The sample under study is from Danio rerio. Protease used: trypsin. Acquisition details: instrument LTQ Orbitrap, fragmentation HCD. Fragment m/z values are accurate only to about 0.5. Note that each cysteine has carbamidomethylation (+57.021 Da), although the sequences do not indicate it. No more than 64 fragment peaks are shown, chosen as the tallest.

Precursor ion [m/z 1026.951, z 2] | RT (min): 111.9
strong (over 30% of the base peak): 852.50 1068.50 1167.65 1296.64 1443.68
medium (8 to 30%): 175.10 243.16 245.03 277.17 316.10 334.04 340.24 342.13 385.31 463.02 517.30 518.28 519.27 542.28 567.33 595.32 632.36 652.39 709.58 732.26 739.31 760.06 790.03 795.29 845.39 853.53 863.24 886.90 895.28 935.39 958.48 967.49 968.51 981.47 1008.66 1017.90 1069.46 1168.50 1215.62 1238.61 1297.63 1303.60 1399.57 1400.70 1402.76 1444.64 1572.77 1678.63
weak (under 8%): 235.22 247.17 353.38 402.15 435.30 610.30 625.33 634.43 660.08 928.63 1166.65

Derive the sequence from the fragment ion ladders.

Charge 2+ and m/z 1026.951 put the neutral mass of the precursor at 2051.887 Da.

y-ion series, C-terminus onward, starting at 19.018 (water plus a proton):
y1 175.10: +156.08 = R
y ion 518.28: +343.18 = an open gap
y ion 632.36: +114.08 = N
y ion 795.29: +162.93 = Y
y ion 852.50: +57.21 = G
y ion 967.49: +114.99 = D
y ion 1068.50: +101.01 = T
y ion 1167.65: +99.15 = V
y ion 1296.64: +128.99 = E
y ion 1443.68: +147.04 = F
y ion 1572.77: +129.09 = E
Final y -> MH+: 480.12 = an open gap

Starting from a proton (1.007), the b series reads from the N-terminus:
b2 247.17: +246.16 = a gap that may be D + M, or F + V, or M(+15.99) + V (this step gives no order)
b3 334.04: +86.87 = S
b5 610.30: +276.26 = a gap that may be E + F, or E + M(+15.99), or L/I + Y (this step gives no order)

Given the precursor mass, the b ion at 334.04 and the y ion at 1572.77 break bonds that are 147.09 apart: F

Putting the steps together: [246.16 Da]SFEFEVTDGYN[343.18 Da]R. This is not a full sequence.

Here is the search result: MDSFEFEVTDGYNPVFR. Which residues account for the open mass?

246.16 = MD (calculated 246.067)
343.18 = PVF (calculated 343.190)
The peptide's calculated mass is 2051.893 Da.

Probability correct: 0.99
Peak identities: 175.10 [y1]; 247.17 [b2]; 316.10 [b3-H2O]; 334.04 [b3]; 518.28 [y4]; 610.30 [b5]; 632.36 [y5]; 739.31 [b6-H2O]; 795.29 [y6]; 852.50 [y7]; 853.53 [y7 isotope]; 967.49 [y8]; 968.51 [y8 isotope]; 1017.90 [prec-H2O++]; 1068.50 [y9]; 1069.46 [y9 isotope]; 1167.65 [y10]; 1168.50 [y10 isotope]; 1296.64 [y11]; 1297.63 [y11 isotope]; 1443.68 [y12]; 1444.64 [y12 isotope]; 1572.77 [y13]